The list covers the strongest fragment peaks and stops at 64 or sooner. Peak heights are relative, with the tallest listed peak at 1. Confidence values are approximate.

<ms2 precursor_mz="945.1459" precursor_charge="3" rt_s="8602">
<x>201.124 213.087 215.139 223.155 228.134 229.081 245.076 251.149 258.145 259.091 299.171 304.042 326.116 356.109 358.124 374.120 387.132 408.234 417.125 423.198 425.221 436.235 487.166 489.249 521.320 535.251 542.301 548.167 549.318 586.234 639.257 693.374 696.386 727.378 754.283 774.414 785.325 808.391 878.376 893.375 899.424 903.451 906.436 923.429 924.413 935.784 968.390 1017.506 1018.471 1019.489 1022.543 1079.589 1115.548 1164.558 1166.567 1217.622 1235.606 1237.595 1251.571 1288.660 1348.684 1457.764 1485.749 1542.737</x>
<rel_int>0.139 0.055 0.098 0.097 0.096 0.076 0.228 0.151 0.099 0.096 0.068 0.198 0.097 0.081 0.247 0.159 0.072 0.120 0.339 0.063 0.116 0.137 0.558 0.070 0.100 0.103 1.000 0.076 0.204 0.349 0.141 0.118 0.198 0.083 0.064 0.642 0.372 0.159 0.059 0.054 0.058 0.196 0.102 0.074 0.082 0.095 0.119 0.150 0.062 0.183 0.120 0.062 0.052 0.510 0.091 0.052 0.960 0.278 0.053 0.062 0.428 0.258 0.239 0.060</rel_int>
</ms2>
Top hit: AGGIHLFVGGIGPDGHIAFNEPGSSLASR
Confidence: confident
Modifications: none | Calculated mass: 2832.4307 Da | Error: -5.2 ppm | Explained intensity: 40% | Source protein: Glucosamine-6-phosphate isomerase (A0A3Q0KJ37) | Location: 128-156 | Precursor neutral mass: 2832.416 Da | Order taken from the database: A1-I4, V8-I11, P13-D14, P22-R29
What each peak is: {"y8": 774.414, "y9": 903.451, "y10": 1017.506, "y11": 1164.558, "y12": 1235.606, "y15": 1542.737, "y18++": 906.436, "b4": 299.171, "b5": 436.235, "b6": 549.318, "b7": 696.386, "b12": 1079.589, "b15": 1348.684, "b16": 1485.749, "a5": 408.234, "a6": 521.320, "a16": 1457.764, "internal GGI": 228.134, "internal DGHI": 423.198}

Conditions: Species: Schistosoma mansoni. The study maps the proteins of the esophagus and gut of adult Schistosoma mansoni to find vaccine candidates targeted by protective immunity. Dissected esophageal fragments and male heads were compared by shotgun proteomics with the posterior third of the male body, used as a reference proteome for relative quantification. Experimental condition: material: male posterior third (back end); time: adult, 45 days after mouse infection; sex: male. Digested with trypsin.